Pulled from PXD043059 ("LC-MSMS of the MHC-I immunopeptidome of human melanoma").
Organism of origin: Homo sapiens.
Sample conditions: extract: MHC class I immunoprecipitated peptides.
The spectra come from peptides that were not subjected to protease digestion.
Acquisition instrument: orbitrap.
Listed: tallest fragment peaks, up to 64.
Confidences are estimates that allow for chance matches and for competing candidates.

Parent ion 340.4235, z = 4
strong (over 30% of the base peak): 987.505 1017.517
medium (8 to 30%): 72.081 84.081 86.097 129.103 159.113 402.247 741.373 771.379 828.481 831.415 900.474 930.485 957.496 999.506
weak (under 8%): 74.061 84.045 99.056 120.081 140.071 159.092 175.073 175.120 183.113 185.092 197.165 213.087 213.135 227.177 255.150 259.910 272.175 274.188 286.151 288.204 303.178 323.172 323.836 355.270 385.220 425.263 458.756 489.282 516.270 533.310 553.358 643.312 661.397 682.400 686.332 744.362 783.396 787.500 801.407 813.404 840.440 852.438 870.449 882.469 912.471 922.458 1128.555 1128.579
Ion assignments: 175.120 -> y1 +R, 288.204 -> y2 +I, 425.263 -> y3 +H, 213.135 -> y3^2, 553.358 -> y4 +K, 682.400 -> y5 +E, 458.756 -> y7^2 +SF, 516.270 -> y8^2 +D, 1128.579 -> y9 +P, 213.087 -> b2-18, 74.061 -> imm T, 84.045 -> imm E-18, 84.081 -> imm K-17, 86.097 -> imm L/I, 120.081 -> imm F
Proposed peptides:
1. ETPDSFEKHIR [highly likely]
Modifications: none | Molecular formula: C59H91N17O20 | Monoisotopic mass: 1357.6626 Da | Mass error: +1.7 ppm | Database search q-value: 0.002 | Precursor neutral mass: 1357.665 Da | Order taken from the database: E1-T2, S5-F6